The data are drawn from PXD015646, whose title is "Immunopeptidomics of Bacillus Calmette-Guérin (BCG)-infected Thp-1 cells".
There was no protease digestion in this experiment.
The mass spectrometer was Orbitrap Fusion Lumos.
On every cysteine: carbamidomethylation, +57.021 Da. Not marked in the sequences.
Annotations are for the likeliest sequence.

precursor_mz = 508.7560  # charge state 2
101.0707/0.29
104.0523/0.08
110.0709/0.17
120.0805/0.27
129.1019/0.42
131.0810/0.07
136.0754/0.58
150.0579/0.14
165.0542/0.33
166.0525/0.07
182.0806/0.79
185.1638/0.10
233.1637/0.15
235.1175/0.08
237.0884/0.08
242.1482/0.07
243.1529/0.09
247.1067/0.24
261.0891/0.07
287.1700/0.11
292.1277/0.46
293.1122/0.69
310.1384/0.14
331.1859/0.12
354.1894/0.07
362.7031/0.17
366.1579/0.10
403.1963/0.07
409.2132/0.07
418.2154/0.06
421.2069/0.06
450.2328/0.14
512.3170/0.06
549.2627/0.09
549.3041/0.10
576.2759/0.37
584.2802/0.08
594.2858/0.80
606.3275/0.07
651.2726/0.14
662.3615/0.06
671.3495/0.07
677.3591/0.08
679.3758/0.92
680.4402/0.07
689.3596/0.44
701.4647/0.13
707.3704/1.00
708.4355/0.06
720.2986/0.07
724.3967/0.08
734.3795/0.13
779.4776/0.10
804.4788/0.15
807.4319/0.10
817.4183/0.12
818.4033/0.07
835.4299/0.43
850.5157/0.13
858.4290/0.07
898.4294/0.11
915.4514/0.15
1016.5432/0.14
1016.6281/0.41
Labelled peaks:
101.0707 imm Q
131.0810 a2
136.0754 imm Y
182.0806 y1
242.1482 int IQ
287.1700 b3
292.1277 y2-H2O
293.1122 y2-NH3
310.1384 y2
354.1894 b7++
409.2132 b8-H2O++
418.2154 b8++
421.2069 y7-NH3++
450.2328 b4
549.2627 y5-H2O
576.2759 b6-H2O
594.2858 b6
679.3758 a7
689.3596 b7-H2O
707.3704 b7
807.4319 a8
817.4183 b8-H2O
818.4033 b8-NH3
835.4299 b8
858.4290 y7
898.4294 y8-NH3
915.4514 y8
First choice: TGKYGSIQY (high, 99%)
Modified residues: none
Molecular formula: C46H69N11O15
Precursor error: -0.0 ppm
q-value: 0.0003
Protein: Arrestin domain-containing protein 4 (ARRDC4, Q8NCT1)
Residues: 132-140
Measured neutral mass: 1015.497 Da
Order taken from the database: G5-S6